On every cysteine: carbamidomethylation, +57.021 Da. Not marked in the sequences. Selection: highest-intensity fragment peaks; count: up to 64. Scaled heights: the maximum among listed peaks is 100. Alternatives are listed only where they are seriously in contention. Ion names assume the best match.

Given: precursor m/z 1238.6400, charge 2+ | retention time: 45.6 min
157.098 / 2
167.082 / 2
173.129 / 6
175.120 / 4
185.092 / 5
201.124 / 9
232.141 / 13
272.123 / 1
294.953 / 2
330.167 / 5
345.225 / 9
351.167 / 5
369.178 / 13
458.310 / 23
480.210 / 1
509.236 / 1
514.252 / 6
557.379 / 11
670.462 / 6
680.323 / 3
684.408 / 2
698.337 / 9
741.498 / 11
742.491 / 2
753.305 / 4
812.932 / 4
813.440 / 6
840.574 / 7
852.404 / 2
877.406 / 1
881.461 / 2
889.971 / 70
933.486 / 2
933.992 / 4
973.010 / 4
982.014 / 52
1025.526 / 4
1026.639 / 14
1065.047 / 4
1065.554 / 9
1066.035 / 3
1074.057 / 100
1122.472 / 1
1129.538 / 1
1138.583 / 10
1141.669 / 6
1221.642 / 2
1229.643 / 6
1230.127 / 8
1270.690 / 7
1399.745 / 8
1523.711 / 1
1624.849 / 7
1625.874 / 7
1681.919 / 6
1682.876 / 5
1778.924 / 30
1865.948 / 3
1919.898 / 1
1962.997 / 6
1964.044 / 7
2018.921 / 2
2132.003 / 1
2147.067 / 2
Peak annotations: y1 +R (175.120), y2 +G (232.141), y3 +L (345.225), y4 +L (458.310), y5 +V (557.379), y6 +L (670.462), y7 +A (741.498), y8 +V (840.574), y10 +GE (1026.639), y11 +D (1141.669), y12 +E (1270.690), y13 +E (1399.745), y15 +PQ (1624.849), y15 2+ (812.932), y17 +PG (1778.924), y17 2+ (889.971), y18 +S (1865.948), y18 2+ (933.486), y19 +P (1962.997), y19 2+ (982.014), y20 2+ +S (1025.526), y21 2+ +P (1074.057), y22 2+ +E (1138.583), b2 +SL (201.124), b3 +E (330.167), b5 +PS (514.252), b7 +PS (698.337), b9 +PG (852.404), b19 (1919.898), y17-NH3 2+ (881.461), y19-H2O 2+ (973.010), y21-H2O 2+ (1065.047), y21-NH3 2+ (1065.554), b7-H2O (680.323), a2 (173.129), p-H2O 2+ (1229.643), p-NH3 2+ (1230.127), internal-PS-CO (157.098), internal-PS-H2O (167.082), internal-PS (185.092), internal-SPS (272.123), internal-PSPS (369.178), internal-PGPQE (509.236), y15 2+ 13C (813.440), y18 2+ 13C (933.992)
Top candidate: SLEPSPSPGPQEEDGEVALVLLGR
Conf.: 99%
Other contenders: none
Modifications: none | Chemical formula: C107H174N28O39 | Taxon: Homo sapiens | Observed mass: 2475.265 Da | Stretches of unproven order: S1-L2, P8-G9, P10-Q11, G15-E16

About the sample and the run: The sample under study is from Homo sapiens. Enzymatic digestion was performed using trypsin. Fragmented using HCD.